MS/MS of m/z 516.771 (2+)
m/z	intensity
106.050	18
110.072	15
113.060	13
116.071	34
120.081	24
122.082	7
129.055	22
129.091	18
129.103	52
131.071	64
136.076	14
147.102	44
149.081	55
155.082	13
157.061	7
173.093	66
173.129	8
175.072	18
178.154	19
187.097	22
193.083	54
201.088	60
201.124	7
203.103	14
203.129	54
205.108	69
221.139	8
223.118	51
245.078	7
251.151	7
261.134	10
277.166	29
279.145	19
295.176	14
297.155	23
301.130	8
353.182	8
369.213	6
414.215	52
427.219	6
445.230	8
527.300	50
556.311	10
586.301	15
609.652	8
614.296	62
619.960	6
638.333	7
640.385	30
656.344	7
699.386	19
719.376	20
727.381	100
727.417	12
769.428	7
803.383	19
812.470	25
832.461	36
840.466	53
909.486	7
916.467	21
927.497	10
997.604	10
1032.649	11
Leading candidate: AELYHIISS
Confidence: near certain, 99%
Mods: none | Chemical formula: C47H73N11O15 | Theoretical neutral mass: 1031.5288 Da | Matched intensity: 44% | Backbone bonds with an ion: 7 of 8 | Protein match: Proteasome activator complex subunit 2 (PSME2, Q9UL46) | Species: Homo sapiens | Observed mass: 1031.527 Da | Order not fixed by the main ion series: A1-E2
Explained peaks:
106.050: y1
110.072: immonium H
136.076: immonium Y
173.093: a2
175.072: y2-H2O
193.083: y2
201.088: b2
414.215: internal-LYH
527.300: internal-LYHI
556.311: y5
586.301: a5
614.296: b5
699.386: a6
719.376: y6
727.381: b6
812.470: a7
832.461: y7
840.466: b7
909.486: b8-H2O
927.497: b8

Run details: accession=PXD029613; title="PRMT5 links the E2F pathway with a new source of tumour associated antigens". Sample: Homo sapiens. Sample details: strain: HCT116; material: colon cancer cells. No digest: the peptides were measured without adding a protease. Instrument used: Orbitrap Fusion Lumos.